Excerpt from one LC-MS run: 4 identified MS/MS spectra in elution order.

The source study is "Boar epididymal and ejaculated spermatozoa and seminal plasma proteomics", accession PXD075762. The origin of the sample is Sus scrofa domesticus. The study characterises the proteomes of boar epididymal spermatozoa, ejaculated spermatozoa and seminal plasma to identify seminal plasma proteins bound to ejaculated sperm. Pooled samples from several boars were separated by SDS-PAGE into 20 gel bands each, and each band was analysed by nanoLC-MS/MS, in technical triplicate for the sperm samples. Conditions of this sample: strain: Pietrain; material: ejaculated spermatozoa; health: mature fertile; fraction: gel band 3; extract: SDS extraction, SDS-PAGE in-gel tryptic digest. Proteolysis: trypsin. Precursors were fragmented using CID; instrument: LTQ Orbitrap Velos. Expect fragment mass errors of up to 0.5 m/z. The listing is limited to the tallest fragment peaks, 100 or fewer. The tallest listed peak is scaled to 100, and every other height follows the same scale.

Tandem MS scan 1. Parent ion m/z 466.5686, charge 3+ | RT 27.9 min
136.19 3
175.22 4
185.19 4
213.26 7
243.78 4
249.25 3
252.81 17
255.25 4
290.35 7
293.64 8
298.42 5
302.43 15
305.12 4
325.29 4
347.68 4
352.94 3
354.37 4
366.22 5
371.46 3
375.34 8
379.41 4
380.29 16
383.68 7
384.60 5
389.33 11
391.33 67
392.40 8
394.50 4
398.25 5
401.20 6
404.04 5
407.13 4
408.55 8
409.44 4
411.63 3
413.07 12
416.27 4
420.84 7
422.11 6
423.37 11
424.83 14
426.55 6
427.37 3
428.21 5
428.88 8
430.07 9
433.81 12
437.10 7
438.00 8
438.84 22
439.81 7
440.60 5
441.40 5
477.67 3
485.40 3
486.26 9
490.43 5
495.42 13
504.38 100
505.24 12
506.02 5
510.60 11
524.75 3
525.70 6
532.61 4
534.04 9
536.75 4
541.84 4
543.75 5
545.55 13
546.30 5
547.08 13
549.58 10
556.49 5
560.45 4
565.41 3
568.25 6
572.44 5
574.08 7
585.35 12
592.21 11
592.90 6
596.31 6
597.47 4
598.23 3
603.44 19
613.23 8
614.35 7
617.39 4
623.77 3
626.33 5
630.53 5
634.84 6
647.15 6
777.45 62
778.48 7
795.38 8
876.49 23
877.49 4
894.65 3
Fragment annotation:
504.38 → y4
391.33 → y3
777.45 → b7-H2O
876.49 → b8-H2O
438.84 → b8-H2O 2+
603.44 → y5
252.81 → y4 2+
302.43 → y5 2+
495.42 → b9-H2O 2+
585.35 → y5-H2O
505.24 → y4 M+1
389.33 → b7-H2O 2+
795.38 → b7
392.40 → y3 M+1
290.35 → y2
778.48 → b7-H2O M+1
175.22 → y1
877.49 → b8-H2O M+1
894.65 → b8
136.19 → Y immonium
Putative IDs: {"EGEKTSYVLTDR": "99%"}

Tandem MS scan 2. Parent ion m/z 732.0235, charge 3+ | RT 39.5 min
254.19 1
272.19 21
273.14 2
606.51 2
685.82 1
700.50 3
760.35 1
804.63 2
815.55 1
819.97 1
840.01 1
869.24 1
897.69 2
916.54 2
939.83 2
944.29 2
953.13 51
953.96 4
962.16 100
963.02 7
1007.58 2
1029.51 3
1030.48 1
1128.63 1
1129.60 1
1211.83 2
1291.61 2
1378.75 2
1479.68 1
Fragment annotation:
962.16 → b17 2+
953.13 → b17-H2O 2+
272.19 → y2
700.50 → y12 2+
1007.58 → b9
Putative IDs: {"EGEKTSYVLTDRLGEEDPR": "90%"}

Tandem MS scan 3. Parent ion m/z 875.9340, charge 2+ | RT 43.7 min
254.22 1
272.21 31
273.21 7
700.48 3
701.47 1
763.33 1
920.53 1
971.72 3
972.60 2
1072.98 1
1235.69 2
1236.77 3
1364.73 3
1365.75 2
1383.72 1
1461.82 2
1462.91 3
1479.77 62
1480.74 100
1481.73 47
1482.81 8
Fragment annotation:
1479.77 → b13
272.21 → y2
700.48 → y12 2+
971.72 → y8
1364.73 → b12
1462.91 → b13-NH3
1365.75 → b12 M+1
1461.82 → b13-H2O
972.60 → y8 M+1
1235.69 → b11
254.22 → y2-H2O
Putative IDs: {"TSYVLTDRLGEEDPR": "90%"}

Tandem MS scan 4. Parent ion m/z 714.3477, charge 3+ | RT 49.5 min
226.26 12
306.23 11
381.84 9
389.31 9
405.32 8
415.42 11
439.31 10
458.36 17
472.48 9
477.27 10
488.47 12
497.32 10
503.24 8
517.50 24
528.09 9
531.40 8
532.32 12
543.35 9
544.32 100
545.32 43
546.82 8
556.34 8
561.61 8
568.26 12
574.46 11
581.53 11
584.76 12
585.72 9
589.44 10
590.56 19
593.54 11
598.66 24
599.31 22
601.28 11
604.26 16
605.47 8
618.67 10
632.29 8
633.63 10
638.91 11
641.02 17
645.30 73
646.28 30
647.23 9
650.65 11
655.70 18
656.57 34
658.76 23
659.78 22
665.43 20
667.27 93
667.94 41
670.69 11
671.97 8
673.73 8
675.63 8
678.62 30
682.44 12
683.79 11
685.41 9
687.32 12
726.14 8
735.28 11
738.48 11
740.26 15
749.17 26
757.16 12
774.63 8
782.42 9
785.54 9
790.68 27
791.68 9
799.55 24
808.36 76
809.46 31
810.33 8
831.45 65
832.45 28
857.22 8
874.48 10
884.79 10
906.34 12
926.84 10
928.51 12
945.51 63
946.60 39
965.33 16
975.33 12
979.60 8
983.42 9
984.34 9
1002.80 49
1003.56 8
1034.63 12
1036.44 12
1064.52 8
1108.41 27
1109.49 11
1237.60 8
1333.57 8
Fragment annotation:
544.32 → y5
667.27 → y11 2+
808.36 → b7
645.30 → y6
831.45 → y7
945.51 → y8
1002.80 → y17 2+
545.32 → y5 M+1
946.60 → y8 M+1
809.46 → b7 M+1
646.28 → y6 M+1
832.45 → y7 M+1
517.50 → b9 2+
799.55 → b13 2+
1333.57 → y11
Putative IDs: {"HGEKLGWPQYNWTPNSAR": "99%"}